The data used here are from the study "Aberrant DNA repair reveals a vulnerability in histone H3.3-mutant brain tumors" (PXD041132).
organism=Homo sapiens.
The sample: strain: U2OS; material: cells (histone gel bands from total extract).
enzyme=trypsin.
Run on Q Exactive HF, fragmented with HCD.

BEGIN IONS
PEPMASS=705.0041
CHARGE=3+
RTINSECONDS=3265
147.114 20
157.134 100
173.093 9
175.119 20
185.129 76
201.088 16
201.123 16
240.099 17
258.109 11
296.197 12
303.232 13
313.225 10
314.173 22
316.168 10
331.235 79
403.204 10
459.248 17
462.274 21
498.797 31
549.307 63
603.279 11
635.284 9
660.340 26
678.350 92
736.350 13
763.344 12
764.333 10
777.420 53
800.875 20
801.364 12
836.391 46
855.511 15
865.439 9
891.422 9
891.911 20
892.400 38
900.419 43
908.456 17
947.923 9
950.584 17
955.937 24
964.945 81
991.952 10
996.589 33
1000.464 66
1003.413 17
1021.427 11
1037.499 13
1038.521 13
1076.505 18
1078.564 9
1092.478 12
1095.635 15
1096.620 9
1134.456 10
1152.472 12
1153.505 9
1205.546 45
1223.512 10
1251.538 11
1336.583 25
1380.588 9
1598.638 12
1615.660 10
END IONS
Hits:
* LAEQAERYDEMVESMK(+56.03)K | medium, 80%
* LAEQAERYDEMVESMKK(+56.03) | very low, 5%
Taxon: Homo sapiens | Precursor neutral mass: 2111.990 Da
Assigned peaks (top candidate): 147.114 (y1) | 331.235 (y2) | 462.274 (y3) | 549.307 (y4) | 678.350 (y5) | 777.420 (y6) | 908.456 (y7) | 1037.499 (y8) | 736.350 (y11^2) | 800.875 (y12^2) | 836.391 (y13^2) | 900.419 (y14^2) | 964.945 (y15^2) | 1000.464 (y16^2) | 185.129 (b2) | 314.173 (b3) | 1076.505 (b9) | 1205.546 (b10) | 603.279 (b10^2) | 1336.583 (b11) | 313.225 (y2-H2O) | 660.340 (y5-H2O) | 891.422 (y7-NH3) | 891.911 (y14-NH3^2) | 955.937 (y15-H2O^2) | 991.952 (y16-NH3^2) | 157.134 (a2) | 173.093 (int(AE-CO)) | 201.088 (int(AE)) | 240.099 (int(EQ-H2O)) | 258.109 (int(EQ)) | 316.168 (int(MK(+56.03))) | 403.204 (int(SMK(+56.03)))